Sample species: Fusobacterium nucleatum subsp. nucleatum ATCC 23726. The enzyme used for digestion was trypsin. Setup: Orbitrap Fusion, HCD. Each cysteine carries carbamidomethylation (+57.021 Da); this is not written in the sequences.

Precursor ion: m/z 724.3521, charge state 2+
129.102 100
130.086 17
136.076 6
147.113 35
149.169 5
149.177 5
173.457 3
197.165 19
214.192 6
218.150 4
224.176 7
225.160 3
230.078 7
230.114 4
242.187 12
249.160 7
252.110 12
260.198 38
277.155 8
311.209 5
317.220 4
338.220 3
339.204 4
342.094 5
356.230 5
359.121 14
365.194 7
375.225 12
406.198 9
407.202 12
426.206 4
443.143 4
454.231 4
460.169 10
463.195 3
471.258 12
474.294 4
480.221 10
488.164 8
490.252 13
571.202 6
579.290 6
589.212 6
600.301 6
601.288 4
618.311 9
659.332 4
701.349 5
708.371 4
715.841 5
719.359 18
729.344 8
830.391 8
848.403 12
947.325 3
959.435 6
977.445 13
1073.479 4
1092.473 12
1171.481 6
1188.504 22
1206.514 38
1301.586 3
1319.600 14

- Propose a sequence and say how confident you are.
  KINDEETQDDLK
Estimated confidence: firm, 99%

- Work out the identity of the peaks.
  y_1-H2O = 129.102; y_1-NH3 = 130.086; y_1 = 147.113; a_2 = 214.192; b_2-H2O = 224.176; b_2-NH3 = 225.160; internal ND = 230.078; internal TQ = 230.114; b_2 = 242.187; y_2 = 260.198; b_3-H2O = 338.220; b_3-NH3 = 339.204; b_3 = 356.230; internal NDE = 359.121; y_3 = 375.225; b_4-NH3 = 454.231; internal TQDD = 460.169; b_4 = 471.258; y_8-H2O++ = 480.221; internal NDEE = 488.164; y_4 = 490.252; b_5 = 600.301; y_5-NH3 = 601.288; y_5 = 618.311; y_6-H2O = 701.349; p-NH3++ = 715.841; y_6 = 719.359; b_6 = 729.344; b_7 = 830.391; y_7 = 848.403; y_8-H2O = 959.435; y_8 = 977.445; b_9 = 1073.479; y_9 = 1092.473; b_10-NH3 = 1171.481; b_10 = 1188.504; y_10 = 1206.514; b_11 = 1301.586; y_11 = 1319.600

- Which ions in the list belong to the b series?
  b2, b3, b4, b5, b6, b7, b9, b10 and b11.

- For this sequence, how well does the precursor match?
  The m/z should be 724.3492 in theory, so the error is +4.0 ppm.

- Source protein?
  ParB/Sulfiredoxin domain-containing protein (HMPREF0397_1791, D5RF06), residues 249 to 260.

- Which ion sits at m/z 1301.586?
  m/z 1301.586 is due to b_11, that is, the first 11 residues (KINDEETQDDL), charge 1+.